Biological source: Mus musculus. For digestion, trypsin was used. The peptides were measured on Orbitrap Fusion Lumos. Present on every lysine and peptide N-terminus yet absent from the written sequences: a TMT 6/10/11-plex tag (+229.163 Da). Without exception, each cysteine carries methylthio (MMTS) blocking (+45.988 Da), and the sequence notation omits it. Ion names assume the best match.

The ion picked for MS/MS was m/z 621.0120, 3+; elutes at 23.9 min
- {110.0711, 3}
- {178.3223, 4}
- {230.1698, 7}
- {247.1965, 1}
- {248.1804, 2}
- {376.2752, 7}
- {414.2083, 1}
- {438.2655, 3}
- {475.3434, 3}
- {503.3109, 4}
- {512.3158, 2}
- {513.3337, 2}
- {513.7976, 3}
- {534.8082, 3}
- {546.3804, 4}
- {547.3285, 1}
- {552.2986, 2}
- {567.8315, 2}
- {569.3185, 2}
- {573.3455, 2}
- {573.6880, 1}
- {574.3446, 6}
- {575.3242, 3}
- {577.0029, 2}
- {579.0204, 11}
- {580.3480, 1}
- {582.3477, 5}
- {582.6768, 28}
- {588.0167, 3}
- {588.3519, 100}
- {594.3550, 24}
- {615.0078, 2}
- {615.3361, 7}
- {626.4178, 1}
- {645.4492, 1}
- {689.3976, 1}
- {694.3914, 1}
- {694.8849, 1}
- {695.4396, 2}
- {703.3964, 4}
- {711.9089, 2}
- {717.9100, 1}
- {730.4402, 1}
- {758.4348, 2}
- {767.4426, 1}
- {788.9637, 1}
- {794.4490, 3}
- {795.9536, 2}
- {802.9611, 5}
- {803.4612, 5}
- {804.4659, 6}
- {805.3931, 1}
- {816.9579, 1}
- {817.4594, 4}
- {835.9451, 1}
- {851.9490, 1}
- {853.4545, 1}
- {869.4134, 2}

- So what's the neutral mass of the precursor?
  (m/z − 1.00728) × 3 = 1860.014 Da.

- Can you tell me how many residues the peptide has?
  Number of residues: 12.

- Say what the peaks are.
  376.2752: y1 +K, 513.3337: y2 +H, 626.4178: y3 +L, 552.2986: y7^2+, 758.4348: b5, 534.8082: b8^2+ +PGR, 695.4396: y4-98, 503.3109: y7-98^2+, 567.8315: y8-98^2+, 689.3976: y10-98^2+, 717.9100: y11-98^2+, 569.3185: b9-98^2+, 694.3914: b11-98^2+, 730.4402: a5, 588.3519: precursor-98^3+, 615.0078: precursor-18^3+, 615.3361: precursor-17^3+, 110.0711: H immonium, 230.1698: intact tag

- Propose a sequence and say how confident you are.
  VGSREPGRS(+79.97)LHK, 99%

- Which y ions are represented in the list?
  y1, y2, y3 and y7.

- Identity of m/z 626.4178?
  m/z 626.4178, ion y3, the last 3 residues (LHK), charge 1+.

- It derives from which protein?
  Striated muscle-specific serine/threonine-protein kinase (Speg, Q62407), residues 2028 to 2039.

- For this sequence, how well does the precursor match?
  Calculated m/z: 621.0118; error: +0.3 ppm.